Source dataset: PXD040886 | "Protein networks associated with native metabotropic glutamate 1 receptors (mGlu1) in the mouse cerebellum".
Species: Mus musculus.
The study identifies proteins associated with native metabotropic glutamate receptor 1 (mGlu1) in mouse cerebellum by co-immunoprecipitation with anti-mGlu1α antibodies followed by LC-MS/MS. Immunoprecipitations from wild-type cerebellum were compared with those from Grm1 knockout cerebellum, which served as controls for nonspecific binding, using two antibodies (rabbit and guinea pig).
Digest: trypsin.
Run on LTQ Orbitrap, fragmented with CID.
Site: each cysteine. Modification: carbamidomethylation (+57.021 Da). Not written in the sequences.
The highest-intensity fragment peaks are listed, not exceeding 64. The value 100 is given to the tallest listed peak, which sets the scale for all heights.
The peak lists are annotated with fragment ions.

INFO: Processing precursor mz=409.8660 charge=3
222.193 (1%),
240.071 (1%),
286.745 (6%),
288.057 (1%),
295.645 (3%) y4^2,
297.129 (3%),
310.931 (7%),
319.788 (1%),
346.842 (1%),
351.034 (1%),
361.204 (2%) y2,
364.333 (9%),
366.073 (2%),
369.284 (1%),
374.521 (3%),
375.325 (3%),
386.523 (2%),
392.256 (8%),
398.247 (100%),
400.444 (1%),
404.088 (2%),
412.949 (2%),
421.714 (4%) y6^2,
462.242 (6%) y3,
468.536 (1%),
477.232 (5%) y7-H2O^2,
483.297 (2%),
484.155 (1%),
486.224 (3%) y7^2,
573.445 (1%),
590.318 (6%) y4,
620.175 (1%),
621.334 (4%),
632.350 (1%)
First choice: QKEDHQTWR (prob. 90%)
PTMs: none | Chemical formula: C52H78N18O17 | Error: -2.5 ppm | Matched intensity: 15% | Bond coverage: 5 of 8 | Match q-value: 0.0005 | Protein: Solute carrier family 12 member 5 (Slc12a5, Q91V14) | Protein's organism: Mus musculus | Precursor neutral mass: 1226.576 Da | Stretches of unproven order: Q1-K2, D4-H5, W8-R9